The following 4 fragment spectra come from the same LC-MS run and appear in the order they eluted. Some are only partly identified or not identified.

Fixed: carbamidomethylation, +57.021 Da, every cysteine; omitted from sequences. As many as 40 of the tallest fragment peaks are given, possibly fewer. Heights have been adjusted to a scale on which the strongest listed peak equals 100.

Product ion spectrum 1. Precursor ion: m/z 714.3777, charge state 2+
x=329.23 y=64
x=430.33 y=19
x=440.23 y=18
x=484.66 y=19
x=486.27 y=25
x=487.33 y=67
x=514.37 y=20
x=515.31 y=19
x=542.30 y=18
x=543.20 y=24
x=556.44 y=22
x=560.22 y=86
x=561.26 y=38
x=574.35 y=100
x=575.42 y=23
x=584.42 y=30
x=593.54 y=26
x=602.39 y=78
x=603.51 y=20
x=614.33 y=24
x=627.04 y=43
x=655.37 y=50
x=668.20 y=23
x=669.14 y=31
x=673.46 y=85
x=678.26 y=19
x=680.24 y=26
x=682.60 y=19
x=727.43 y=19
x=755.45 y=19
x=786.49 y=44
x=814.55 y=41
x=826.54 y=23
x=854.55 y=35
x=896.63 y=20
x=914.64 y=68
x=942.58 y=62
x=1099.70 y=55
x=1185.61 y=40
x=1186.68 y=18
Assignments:
| m/z | ion |
|---|---|
| 329.23 | y3 +PGR |
| 430.33 | y4 +T |
| 487.33 | y5 +G |
| 574.35 | y6 +S |
| 673.46 | y7 +V |
| 786.49 | y8 +I |
| 914.64 | y9 +Q |
| 1185.61 | y12 +S(+27.99)GV |
| 593.54 | y12^2+ |
| 514.37 | b5 |
| 755.45 | b7 +QI |
| 854.55 | b8 +V |
| 1099.70 | b11 +SGT |
| 556.44 | y6-H2O |
| 896.63 | y9-H2O |
| 486.27 | a5 |
| 614.33 | a6 |
| 727.43 | a7 |
| 826.54 | a8 |
| 575.42 | y6 M+1 |
| 1186.68 | y12 M+1 |
Top hit: LES(+27.99)GVQIVSGTPGR (0.65); else (+27.99)-LESGVQIVSGTPGR (0.05)
The fragments leave the site open.

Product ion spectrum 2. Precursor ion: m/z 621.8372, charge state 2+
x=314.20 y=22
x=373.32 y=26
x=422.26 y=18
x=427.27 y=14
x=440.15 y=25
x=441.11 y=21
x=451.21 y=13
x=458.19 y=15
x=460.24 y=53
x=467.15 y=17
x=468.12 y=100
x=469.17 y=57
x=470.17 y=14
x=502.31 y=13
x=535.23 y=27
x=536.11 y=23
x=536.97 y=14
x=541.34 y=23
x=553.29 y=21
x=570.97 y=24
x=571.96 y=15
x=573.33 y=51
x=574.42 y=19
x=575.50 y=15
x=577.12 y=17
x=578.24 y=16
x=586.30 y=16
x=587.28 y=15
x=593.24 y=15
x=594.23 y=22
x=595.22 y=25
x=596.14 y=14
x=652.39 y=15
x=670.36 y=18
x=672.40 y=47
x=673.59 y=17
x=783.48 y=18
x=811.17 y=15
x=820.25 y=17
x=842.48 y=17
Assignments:
| m/z | ion |
|---|---|
| 460.24 | y4 |
| 573.33 | y5 +L |
| 672.40 | y6 +V |
| 842.48 | y8 +GL |
| 458.19 | b4 |
| 670.36 | b6 +LV |
| 783.48 | b7 +L |
| 440.15 | b4-H2O |
| 553.29 | b5-H2O |
| 652.39 | b6-H2O |
| 574.42 | y5 M+1 |
| 673.59 | y6 M+1 |
Top hit: (+42.01)-ETQGLVLSPTR (0.75)

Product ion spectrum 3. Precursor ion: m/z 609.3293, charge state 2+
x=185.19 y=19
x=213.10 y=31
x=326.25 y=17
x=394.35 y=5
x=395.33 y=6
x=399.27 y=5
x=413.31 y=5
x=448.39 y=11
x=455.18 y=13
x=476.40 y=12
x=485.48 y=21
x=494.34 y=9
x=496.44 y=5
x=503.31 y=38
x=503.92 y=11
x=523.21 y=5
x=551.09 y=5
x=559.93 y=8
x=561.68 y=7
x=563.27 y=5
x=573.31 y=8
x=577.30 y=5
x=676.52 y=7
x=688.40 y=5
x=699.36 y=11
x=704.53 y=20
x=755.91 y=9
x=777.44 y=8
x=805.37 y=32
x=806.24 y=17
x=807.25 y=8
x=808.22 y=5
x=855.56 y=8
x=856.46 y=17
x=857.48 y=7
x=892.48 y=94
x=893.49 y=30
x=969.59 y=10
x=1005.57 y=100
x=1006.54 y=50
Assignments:
| m/z | ion |
|---|---|
| 476.40 | y3 +WS(+27.99)R |
| 704.53 | y5 +DL |
| 805.37 | y6 +T |
| 892.48 | y7 +S |
| 1005.57 | y8 +I |
| 503.31 | y8^2+ |
| 559.93 | y9^2+ +L |
| 213.10 | b2 +VL |
| 326.25 | b3 +I |
| 413.31 | b4 +S |
| 394.35 | y6-H2O^2+ |
| 494.34 | y8-H2O^2+ |
| 395.33 | b4-H2O |
| 496.44 | b5-H2O |
| 185.19 | a2 |
| 806.24 | y6 M+1 |
| 893.49 | y7 M+1 |
| 1006.54 | y8 M+1 |
Top hit: VLISTDLWS(+27.99)R (0.65); else VLIST(+27.99)DLWSR (0.20)
The fragments leave the site open.

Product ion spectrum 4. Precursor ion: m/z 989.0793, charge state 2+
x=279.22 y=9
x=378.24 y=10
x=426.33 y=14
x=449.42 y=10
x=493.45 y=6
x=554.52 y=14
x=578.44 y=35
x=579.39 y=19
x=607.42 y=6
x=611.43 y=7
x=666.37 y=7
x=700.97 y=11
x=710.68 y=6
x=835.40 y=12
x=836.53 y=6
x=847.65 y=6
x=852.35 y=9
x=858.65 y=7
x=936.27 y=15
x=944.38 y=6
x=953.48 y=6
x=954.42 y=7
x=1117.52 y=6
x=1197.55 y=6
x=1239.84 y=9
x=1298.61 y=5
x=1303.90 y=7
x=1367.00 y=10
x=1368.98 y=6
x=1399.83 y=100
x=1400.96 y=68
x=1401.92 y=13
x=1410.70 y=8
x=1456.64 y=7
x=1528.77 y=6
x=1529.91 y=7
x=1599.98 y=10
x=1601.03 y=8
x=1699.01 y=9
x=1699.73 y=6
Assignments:
| m/z | ion |
|---|---|
| 554.52 | y6 |
| 611.43 | y7 +G |
| 710.68 | y8 +V |
| 1399.83 | y15 |
| 1599.98 | y17 +AE |
| 1699.01 | y18 +V |
| 279.22 | b2 +(+27.99)-HI |
| 378.24 | b3 +V |
| 449.42 | b4 +A |
| 578.44 | b5 +E |
| 1367.00 | b13 |
| 1239.84 | a12 |
| 1400.96 | y15 M+1 |
| 1601.03 | y17 M+1 |
Top hit: (+27.99)-HIVAEPPLLVAVVGPPGVGK (0.40)

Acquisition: Species: Trypanosoma cruzi Dm28c. Recorded for this sample: strain: Dm28c; treatment: pull-down bait TceIF4AIII. The digest was prepared with trypsin. Instrument of acquisition: LTQ Orbitrap XL ETD. Fragment m/z values are accurate only to about 0.5.